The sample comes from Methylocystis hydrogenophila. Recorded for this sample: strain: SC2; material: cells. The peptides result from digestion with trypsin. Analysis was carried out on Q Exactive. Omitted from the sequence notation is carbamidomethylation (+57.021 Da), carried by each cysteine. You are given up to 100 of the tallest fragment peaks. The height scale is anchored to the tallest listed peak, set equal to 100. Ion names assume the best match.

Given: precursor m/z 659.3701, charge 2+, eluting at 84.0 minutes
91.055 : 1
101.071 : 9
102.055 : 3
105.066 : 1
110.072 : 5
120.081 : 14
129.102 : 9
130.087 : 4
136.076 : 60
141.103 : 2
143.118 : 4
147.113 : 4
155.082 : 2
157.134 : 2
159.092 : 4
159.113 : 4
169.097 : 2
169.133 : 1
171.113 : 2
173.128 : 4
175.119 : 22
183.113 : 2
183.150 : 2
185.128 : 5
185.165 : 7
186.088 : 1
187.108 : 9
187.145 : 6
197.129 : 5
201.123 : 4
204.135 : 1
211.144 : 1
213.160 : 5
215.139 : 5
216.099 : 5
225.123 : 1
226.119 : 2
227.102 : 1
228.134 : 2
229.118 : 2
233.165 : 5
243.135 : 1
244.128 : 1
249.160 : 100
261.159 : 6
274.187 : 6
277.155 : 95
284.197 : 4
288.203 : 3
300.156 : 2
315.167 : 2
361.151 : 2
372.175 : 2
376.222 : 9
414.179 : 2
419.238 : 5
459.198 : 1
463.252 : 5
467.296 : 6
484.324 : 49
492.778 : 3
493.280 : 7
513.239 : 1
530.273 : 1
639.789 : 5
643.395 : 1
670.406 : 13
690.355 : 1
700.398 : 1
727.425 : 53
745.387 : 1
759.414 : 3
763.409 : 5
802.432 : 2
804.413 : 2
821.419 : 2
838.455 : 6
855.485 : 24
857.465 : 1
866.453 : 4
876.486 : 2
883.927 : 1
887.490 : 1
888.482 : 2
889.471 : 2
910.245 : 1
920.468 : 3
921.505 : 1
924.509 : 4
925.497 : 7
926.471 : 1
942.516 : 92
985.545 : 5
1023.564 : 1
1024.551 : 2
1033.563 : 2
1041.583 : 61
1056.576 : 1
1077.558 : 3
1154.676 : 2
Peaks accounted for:
175.12,y1+
288.20,y2+
484.32,y4+
670.41,y5+
727.43,y6+
855.49,y7+
942.52,y8+
1041.58,y9+
1154.68,y10+
277.16,b2+
376.22,b3+
463.25,b4+
467.30,y4-NH3+
838.46,y7-NH3+
924.51,y8-H2O+
925.50,y8-NH3+
1023.56,y9-H2O+
1024.55,y9-NH3+
249.16,a2+
159.11,VS-CO internal
169.10,VS-H2O internal
169.13,PV-CO internal
185.17,LV-CO internal
186.09,QG internal
187.11,VS internal
197.13,PV internal
213.16,LV internal
216.10,SQ internal
315.17,VSQ internal
459.20,SQGW internal
101.07,imm(Q)
136.08,imm(Y)
159.09,imm(W)
Likeliest peptide: YLVSQGWPVLR
Confidence: 0.99
PTMs: none
Elemental formula: C63H96N16O15
Monoisotopic mass: 1316.7241 Da
Precursor error: +1.2 ppm
Explained intensity: 77%
Precursor neutral mass: 1316.726 Da
Residues whose order the peaks leave open: P8-V9